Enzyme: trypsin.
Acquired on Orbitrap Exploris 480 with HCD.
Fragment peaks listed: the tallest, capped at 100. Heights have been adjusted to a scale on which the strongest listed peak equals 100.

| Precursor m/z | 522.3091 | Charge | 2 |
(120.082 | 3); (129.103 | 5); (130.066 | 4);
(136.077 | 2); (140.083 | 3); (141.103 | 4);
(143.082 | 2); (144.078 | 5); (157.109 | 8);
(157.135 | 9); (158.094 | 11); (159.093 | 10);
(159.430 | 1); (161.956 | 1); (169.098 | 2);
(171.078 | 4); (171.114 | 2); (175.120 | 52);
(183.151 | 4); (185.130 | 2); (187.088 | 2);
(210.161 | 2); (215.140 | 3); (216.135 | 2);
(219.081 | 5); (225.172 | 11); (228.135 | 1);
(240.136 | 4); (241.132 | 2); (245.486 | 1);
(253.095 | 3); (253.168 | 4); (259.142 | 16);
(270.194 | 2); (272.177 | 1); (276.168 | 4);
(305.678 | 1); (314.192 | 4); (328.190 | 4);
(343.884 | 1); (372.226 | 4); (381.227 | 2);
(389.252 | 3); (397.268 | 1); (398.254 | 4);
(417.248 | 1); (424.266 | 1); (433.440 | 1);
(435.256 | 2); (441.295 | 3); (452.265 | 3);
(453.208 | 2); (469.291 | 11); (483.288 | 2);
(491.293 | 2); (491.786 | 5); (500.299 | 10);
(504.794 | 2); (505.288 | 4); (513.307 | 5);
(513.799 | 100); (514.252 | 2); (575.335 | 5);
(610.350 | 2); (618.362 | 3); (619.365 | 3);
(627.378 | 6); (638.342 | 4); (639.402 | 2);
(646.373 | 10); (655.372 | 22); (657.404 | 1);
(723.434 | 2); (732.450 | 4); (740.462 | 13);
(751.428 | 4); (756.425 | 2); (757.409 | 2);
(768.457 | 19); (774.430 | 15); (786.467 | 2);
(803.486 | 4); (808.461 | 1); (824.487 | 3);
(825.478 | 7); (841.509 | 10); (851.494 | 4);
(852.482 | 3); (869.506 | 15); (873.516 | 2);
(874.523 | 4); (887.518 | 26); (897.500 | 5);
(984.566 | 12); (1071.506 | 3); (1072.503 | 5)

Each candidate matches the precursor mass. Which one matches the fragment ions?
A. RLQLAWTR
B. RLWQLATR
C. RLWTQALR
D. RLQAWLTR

Choice D, RLQAWLTR. Number of matched b and y ions: 10 for A, 8 for B, 7 for C and 15 for D.

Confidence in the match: 0.99
Identified fragments: 157.109 = y1-H2O, 158.094 = y1-NH3, 159.093 = W immonium, 175.120 = y1, 215.140 = LT internal, 253.168 = b2-NH3, 259.142 = y2-NH3, 270.194 = b2, 276.168 = y2, 328.190 = b5++, 372.226 = y3-NH3, 381.227 = b3-NH3, 389.252 = y3, 398.254 = b3, 435.256 = b7++, 441.295 = a4, 452.265 = b4-NH3, 469.291 = b4, 513.307 = p-H2O++, 513.799 = p-NH3++, 575.335 = y4, 627.378 = a5, 638.342 = b5-NH3, 646.373 = y5, 655.372 = b5, 740.462 = a6, 751.428 = b6-NH3, 756.425 = y6-H2O, 757.409 = y6-NH3, 768.457 = b6, 774.430 = y6, 841.509 = a7, 851.494 = b7-H2O, 852.482 = b7-NH3, 869.506 = b7, 887.518 = y7